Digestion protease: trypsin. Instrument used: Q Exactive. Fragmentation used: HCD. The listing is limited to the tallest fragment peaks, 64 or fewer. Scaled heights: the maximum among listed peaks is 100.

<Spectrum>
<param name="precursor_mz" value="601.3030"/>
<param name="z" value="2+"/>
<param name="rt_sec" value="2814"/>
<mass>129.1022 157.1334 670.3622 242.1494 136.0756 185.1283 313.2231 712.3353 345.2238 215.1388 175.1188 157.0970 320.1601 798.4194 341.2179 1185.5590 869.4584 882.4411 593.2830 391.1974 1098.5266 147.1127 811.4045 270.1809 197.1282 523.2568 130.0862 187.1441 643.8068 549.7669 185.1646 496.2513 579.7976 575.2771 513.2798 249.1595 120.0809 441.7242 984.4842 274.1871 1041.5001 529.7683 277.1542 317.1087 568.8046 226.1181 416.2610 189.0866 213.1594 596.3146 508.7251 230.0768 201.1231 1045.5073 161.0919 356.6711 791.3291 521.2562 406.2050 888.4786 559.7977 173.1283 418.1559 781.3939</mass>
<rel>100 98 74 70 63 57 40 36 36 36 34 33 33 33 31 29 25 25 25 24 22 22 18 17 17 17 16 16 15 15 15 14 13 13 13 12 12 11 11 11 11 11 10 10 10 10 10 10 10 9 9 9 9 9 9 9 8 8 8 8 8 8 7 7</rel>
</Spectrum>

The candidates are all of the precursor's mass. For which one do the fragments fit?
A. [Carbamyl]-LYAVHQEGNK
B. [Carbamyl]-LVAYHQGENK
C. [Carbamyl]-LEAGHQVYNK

A, i.e. [Carbamyl]-LYAVHQEGNK. Matched b and y fragment ions: 13 for A, 7 for B and 4 for C.

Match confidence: 0.85
Peak identities:
  129.1022 a1
  130.0862 y1-NH3
  136.0756 imm Y
  147.1127 y1
  157.0970 b1
  320.1601 b2
  356.6711 y6++
  391.1974 b3
  406.2050 y7++
  441.7242 y8++
  523.2568 y9++
  575.2771 y5
  712.3353 y6
  811.4045 y7
  882.4411 y8
  1045.5073 y9